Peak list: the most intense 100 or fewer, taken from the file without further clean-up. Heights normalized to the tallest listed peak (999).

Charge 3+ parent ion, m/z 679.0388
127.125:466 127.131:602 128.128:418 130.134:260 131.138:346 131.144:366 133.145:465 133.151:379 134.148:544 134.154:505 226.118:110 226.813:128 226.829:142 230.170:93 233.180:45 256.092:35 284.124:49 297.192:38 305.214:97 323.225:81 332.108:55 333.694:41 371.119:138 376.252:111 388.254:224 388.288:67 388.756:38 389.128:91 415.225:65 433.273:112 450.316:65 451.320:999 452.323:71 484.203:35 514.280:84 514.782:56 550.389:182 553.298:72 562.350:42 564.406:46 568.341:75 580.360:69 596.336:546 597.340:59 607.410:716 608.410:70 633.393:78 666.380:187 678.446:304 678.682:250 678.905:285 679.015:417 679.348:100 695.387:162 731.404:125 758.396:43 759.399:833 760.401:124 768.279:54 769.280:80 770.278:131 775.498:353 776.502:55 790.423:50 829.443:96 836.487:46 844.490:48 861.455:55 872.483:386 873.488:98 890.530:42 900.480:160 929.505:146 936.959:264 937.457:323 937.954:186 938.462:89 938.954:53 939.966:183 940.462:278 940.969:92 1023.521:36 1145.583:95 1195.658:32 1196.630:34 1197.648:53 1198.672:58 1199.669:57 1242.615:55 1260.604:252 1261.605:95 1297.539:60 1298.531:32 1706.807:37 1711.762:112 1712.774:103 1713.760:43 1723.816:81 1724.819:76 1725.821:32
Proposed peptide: [TMTpro]-TM[Oxidation]LYAINGGVDEK[TMTpro], 0.99
Modified residues: a TMTpro tag on the N-terminus, oxidation on M2 and a TMTpro tag on K13 | Chemical formula: C77[13C]14H149N17[15N]4O28S | Monoisotopic mass: 2034.0953 Da | Matched intensity: 41% | Bond coverage: 7 of 12 | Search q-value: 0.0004 | Residues the ladder does not order: T1-M2, I6-V10
Identified fragments:
127.125 → reporter
127.131 → reporter
128.128 → reporter
130.134 → reporter
131.138 → reporter
131.144 → reporter
133.145 → reporter
133.151 → reporter
134.148 → reporter
134.154 → reporter
305.214 → intact tag
451.320 → y1
452.323 → y1 isotope
553.298 → b2
562.350 → y2-H2O
580.360 → y2
666.380 → b3
695.387 → y3
829.443 → b4
836.487 → b5-CH4SO
872.483 → a5
873.488 → a5 isotope
900.480 → b5

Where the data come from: For digestion, trypsin was used. The peptides were measured on Orbitrap Fusion Lumos.